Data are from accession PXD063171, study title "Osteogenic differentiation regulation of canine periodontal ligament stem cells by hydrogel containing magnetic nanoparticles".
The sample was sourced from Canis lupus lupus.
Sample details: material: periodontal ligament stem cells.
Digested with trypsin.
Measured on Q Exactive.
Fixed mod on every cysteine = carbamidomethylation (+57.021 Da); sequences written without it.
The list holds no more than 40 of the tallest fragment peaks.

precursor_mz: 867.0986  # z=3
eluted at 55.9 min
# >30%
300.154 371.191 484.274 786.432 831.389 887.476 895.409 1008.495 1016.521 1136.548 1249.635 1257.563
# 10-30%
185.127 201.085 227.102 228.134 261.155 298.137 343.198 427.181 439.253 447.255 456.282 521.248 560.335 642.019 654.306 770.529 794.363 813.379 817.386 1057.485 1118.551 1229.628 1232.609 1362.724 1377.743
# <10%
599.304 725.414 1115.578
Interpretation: SPSLDVTMPEAELNVETPEISVGGK (near certain, 99%)
PTMs: none; Elemental formula: C111H183N27O42S; Explained intensity: 38%; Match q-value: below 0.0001; Source protein: AHNAK nucleoprotein (AHNAK, A0A8C0MJ24); Protein positions: 5238-5262; Taxon: Canis lupus; Precursor neutral mass: 2598.274 Da; Stretches of unproven order: S1-V6, T7-M8, P9-E10, A11-E12, P18-E19, S21-V22, G23-K25
Ions assigned: 261.155 = y3+, 447.255 = y5+, 560.335 = y6+, 786.432 = y8+, 887.476 = y9+, 1016.521 = y10+, 1115.578 = y11+, 1229.628 = y12+, 599.304 = b6+, 831.389 = b8+, 1057.485 = b10+, 1257.563 = b12+, 343.198 = y4-NH3+, 813.379 = b8-H2O+, 298.137 = PEA internal, 427.181 = PEAE internal, 654.306 = PEAELN internal